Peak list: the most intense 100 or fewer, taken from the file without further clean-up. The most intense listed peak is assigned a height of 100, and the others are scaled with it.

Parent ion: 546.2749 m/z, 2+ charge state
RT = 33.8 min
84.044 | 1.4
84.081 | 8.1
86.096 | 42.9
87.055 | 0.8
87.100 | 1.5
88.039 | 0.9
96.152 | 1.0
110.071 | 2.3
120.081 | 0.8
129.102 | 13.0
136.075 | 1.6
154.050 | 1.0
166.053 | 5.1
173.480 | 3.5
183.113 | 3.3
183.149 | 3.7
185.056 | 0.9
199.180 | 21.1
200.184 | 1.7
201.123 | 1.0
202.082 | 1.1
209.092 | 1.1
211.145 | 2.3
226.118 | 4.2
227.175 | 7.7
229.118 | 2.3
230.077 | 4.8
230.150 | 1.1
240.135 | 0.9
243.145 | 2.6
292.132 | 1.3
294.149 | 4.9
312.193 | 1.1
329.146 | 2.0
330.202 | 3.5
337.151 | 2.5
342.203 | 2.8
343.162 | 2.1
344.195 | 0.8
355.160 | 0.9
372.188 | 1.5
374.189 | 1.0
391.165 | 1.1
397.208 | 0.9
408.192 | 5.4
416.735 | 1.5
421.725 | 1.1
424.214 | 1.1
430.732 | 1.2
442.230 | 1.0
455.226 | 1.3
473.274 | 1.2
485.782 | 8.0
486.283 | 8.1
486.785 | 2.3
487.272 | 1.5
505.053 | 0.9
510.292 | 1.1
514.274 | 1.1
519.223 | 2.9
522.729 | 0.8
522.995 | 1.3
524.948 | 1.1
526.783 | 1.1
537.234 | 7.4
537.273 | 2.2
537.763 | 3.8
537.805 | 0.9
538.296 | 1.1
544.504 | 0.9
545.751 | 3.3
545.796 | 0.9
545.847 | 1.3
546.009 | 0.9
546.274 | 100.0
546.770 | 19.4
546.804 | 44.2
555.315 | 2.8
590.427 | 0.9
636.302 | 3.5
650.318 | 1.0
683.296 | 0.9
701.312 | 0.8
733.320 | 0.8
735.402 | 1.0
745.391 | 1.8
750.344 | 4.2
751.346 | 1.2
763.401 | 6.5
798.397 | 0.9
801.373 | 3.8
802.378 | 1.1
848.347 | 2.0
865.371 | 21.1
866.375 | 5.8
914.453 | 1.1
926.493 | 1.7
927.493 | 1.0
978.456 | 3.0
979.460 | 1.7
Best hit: LLDNVENKM[Oxidation]
Match probability: 0.99
Next best: none in contention
PTMs: oxidation on M9
Calculated mass: 1090.5329 Da
Precursor mass error: +2.2 ppm
Explained intensity: 64%
Cleavages seen: 8 of 8
Protein: Ubiquitin carboxyl-terminal hydrolase 7 (USP7, Q93009)
Organism: Homo sapiens
Precursor neutral mass: 1090.535 Da
Stretches of unproven order: none
Peak assignments:
84.04 → imm(E-H2O)
84.08 → imm(K-NH3)
86.10 → imm(L/I)
87.06 → imm(N)
87.10 → imm(L/I) 13C
88.04 → imm(D)
166.05 → y1
199.18 → a2
200.18 → a2 13C
201.12 → LD-CO internal
202.08 → DN-CO internal
227.18 → b2
229.12 → LD internal
230.08 → DN internal
230.15 → y2-CH4SO
243.15 → NK internal
294.15 → y2
329.15 → DNV internal
342.20 → b3
343.16 → LDN internal
344.20 → y3-CH4SO
372.19 → ENK internal
391.17 → y3-NH3
408.19 → y3
442.23 → LDNV internal
514.27 → prec-CH4SO²⁺
519.22 → y4-H2O
537.23 → y4
537.27 → prec-H2O²⁺
537.76 → prec-NH3²⁺
546.27 → prec²⁺
555.32 → b5
636.30 → y5
733.32 → y6-NH3
750.34 → y6
751.35 → y6 13C
798.40 → b7
801.37 → y7-CH4SO
802.38 → y7-CH4SO 13C
848.35 → y7-NH3
865.37 → y7
866.38 → y7 13C
914.45 → y8-CH4SO
926.49 → b8
927.49 → b8 13C
978.46 → y8
979.46 → y8 13C

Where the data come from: The analysed material came from Homo sapiens. The sample: run type: fraction series; strain: SK-N-MC expressing HLA-A*02:01; material: cells; health: Ewing sarcoma; treatment: interferon gamma; dose: 100 IU/mL; time: 24 h; extract: HLA class I peptides (bb7.2 immunoprecipitation); fraction: 6. The samples were not digested with a protease. Precursors were fragmented using HCD; instrument: Orbitrap Fusion.